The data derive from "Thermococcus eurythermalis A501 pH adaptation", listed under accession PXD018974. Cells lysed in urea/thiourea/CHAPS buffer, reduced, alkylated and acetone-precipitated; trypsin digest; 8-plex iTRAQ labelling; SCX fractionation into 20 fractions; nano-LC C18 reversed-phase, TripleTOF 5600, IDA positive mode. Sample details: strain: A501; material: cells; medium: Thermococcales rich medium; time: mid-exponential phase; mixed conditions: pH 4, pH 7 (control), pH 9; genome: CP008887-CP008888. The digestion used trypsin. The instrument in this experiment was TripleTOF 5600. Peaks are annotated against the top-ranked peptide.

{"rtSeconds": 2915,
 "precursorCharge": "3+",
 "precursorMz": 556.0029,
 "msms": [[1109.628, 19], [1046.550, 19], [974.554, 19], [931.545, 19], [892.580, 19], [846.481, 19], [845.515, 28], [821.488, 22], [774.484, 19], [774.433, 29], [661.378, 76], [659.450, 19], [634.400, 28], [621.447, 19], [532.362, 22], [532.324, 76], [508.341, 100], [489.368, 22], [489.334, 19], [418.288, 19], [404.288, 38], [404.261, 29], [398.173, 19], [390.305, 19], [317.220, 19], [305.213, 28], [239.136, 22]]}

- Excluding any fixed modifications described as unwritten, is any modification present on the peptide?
  Yes, report an iTRAQ 8-plex tag on the N-terminus and an iTRAQ 8-plex tag on K10.

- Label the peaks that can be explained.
  y2 = 508.341 | y3 = 621.447 | y5 = 821.488 | y6 = 892.580 | b1 = 404.288 | b2 = 532.324 | b3 = 661.378 | b4 = 774.484 | b5 = 845.515 | b6 = 974.554 | whole tag = 305.213

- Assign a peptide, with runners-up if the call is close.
  [+304.2054]-VQEIAEALGK[+304.2054]
Match probability: 99%

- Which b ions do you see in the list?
  b1, b2, b3, b4, b5 and b6.

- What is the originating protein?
  Alpha-glucosidase (TEU_05650, A0A097QTP3), residues 197 to 206.

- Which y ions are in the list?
  y2, y3, y5 and y6.

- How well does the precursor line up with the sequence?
  The calculated m/z equals 556.0047; accordingly, the error equals -3.2 ppm.